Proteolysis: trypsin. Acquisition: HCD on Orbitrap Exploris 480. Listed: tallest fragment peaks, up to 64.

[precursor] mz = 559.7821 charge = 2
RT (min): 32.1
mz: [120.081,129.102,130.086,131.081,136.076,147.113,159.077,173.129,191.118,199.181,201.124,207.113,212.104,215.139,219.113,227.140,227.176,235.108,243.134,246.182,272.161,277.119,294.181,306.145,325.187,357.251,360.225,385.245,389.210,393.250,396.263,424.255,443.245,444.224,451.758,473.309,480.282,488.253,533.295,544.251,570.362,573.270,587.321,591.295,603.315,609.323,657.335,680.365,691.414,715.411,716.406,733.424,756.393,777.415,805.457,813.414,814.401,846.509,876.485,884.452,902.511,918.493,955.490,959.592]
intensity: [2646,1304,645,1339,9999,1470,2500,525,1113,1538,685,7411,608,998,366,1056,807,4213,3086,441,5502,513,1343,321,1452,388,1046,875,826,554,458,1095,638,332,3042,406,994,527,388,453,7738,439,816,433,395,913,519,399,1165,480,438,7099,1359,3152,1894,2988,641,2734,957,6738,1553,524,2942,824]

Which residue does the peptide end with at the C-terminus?
Lysine, written K.

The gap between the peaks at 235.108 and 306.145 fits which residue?
The gap amounts to 71.037; the matching residue is alanine (A) at residue mass 71.037.

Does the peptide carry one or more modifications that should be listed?
No.

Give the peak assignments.
y1 +K at 147.113, y2 +F at 294.181, y3 +V at 393.250, y4 +S at 480.282, y5 +E at 609.323, y6 +F at 756.393, y7 +G at 813.414, y8 +A at 884.452, y9 +A at 955.490, b2 +YA at 235.108, b3 +A at 306.145, y1-18 at 129.102, y1-17 at 130.086, a2 at 207.113, internal FE at 277.119, immonium F at 120.081, immonium Y at 136.076

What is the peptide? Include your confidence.
YAAGFESVFK
Estimated confidence: 99%
Probable second peptide in the scan: SALLYPLNVK [z=2] - b2 at 159.077, y2 at 246.182, b3 at 272.161, y3 at 360.225, b4 at 385.245, y4 at 473.309, y5 at 570.362, y6 at 733.424, y7 at 846.509, y8 at 959.592